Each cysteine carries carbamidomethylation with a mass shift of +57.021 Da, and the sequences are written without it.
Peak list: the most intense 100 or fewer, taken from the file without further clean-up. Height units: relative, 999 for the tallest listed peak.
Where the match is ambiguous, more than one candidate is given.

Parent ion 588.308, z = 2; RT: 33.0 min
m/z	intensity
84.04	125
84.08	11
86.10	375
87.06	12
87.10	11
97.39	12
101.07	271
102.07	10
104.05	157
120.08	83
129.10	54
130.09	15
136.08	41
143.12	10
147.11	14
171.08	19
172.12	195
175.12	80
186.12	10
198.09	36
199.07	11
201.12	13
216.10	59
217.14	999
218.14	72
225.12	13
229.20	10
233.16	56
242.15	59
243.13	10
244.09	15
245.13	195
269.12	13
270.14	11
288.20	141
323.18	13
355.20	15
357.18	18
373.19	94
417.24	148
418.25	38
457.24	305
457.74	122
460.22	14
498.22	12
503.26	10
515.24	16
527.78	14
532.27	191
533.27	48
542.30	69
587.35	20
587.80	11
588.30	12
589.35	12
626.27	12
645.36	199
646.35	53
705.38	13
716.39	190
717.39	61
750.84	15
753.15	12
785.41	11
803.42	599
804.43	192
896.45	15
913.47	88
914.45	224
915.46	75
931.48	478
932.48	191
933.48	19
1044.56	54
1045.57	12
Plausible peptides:
- MIQSALDELR | almost certain
PTMs: none | Molecular formula: C49H86N14O17S | Matched intensity: 87% | Species: Nezara viridula | Residues whose order the peaks leave open: none
Identified fragments:
- 84.04: immonium E-18
- 86.10: immonium L/I
- 87.10: immonium L/I iso1
- 101.07: immonium Q
- 102.07: immonium Q iso1
- 104.05: immonium M
- 175.12: y1
- 198.09: QS-18 internal
- 216.10: QS internal
- 217.14: a2
- 218.14: a2 iso1
- 225.12: EL-18 internal
- 242.15: IQ internal
- 243.13: EL internal
- 245.13: b2
- 288.20: y2
- 323.18: y5^2
- 373.19: b3
- 417.24: y3
- 418.25: y3 iso1
- 457.24: y8-18^2
- 457.74: y8-18^2 iso1
- 460.22: b4
- 515.24: y4-17
- 532.27: y4
- 533.27: y4 iso1
- 645.36: y5
- 646.35: y5 iso1
- 716.39: y6
- 785.41: y7-18
- 803.42: y7
- 804.43: y7 iso1
- 913.47: y8-18
- 914.45: y8-17
- 915.46: y8-17 iso1
- 931.48: y8
- 932.48: y8 iso1
- 933.48: y8 iso2
- 1044.56: y9
- 1045.57: y9 iso1

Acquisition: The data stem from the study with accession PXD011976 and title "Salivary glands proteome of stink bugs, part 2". Biological source: Nezara viridula. Conditions of this sample: material: salivary glands; sex and stage: mature female; extract: soluble protein extract, trypsin digest. The proteins were cleaved with trypsin. Note that the instrument was Q Exactive Plus.